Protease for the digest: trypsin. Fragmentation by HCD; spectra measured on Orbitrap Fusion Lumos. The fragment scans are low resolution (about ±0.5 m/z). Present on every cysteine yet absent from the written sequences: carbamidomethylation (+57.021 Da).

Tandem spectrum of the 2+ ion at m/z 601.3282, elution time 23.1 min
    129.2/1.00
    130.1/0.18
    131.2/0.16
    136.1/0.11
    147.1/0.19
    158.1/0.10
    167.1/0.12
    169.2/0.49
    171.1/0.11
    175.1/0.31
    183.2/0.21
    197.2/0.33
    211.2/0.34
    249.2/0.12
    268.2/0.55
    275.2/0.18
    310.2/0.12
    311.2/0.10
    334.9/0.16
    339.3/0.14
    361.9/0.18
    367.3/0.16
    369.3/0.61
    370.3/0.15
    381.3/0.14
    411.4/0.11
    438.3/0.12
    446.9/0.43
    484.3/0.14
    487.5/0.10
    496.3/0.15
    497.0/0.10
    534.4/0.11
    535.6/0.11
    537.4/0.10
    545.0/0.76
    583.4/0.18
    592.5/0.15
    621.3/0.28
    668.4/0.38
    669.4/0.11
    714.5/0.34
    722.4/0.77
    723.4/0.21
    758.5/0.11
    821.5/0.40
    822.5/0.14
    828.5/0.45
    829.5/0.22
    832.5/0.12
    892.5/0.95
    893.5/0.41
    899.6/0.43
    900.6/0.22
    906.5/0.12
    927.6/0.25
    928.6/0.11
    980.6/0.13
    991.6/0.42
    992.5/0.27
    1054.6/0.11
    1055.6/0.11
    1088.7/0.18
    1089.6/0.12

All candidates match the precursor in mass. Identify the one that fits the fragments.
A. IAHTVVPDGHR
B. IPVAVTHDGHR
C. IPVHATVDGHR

B, peptide IPVAVTHDGHR. b and y ions matched to peaks: 7 for A, 18 for B and 12 for C.

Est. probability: 99%
Fragment annotation: [(175.1, "y1"), (369.3, "y3"), (484.3, "y4"), (621.3, "y5"), (722.4, "y6"), (361.9, "y6²⁺"), (821.5, "y7"), (411.4, "y7²⁺"), (892.5, "y8"), (446.9, "y8²⁺"), (991.6, "y9"), (496.3, "y9²⁺"), (1088.7, "y10"), (545.0, "y10²⁺"), (211.2, "b2"), (310.2, "b3"), (381.3, "b4"), (158.1, "y1-NH3"), (183.2, "a2"), (592.5, "precursor-H2O²⁺"), (370.3, "y3 M+1"), (723.4, "y6 M+1"), (822.5, "y7 M+1"), (893.5, "y8 M+1"), (992.5, "y9 M+1"), (1089.6, "y10 M+1")]